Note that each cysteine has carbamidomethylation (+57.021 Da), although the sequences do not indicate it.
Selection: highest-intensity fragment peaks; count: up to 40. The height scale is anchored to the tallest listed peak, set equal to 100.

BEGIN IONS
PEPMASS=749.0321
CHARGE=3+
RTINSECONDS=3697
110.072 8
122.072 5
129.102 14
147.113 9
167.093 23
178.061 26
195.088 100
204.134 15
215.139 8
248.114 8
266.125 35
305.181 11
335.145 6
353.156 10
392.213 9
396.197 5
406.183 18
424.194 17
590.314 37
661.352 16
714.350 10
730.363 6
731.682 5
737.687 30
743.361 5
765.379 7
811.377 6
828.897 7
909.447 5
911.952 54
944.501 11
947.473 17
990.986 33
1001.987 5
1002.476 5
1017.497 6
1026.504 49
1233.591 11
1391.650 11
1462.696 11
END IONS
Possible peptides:
1. EISTDGLGGGDCLKKPGGAGEAR (prob. 60%)
Neutral mass: 2244.074 Da
Fragment matches:
a2 215.139
y8 714.350
precursor-NH3(3+) 743.361
y16(2+) 765.379
y21(2+) 1001.987

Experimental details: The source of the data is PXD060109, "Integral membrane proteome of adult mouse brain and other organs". The analysed material came from Mus musculus. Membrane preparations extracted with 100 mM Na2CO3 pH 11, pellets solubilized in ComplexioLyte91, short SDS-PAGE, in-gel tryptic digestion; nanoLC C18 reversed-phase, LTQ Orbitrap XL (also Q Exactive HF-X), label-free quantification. Recorded for this sample: genotype: wild type; material: bladder; extract: integral membrane fraction (carbonate-extracted); time: adult. The protease here was trypsin.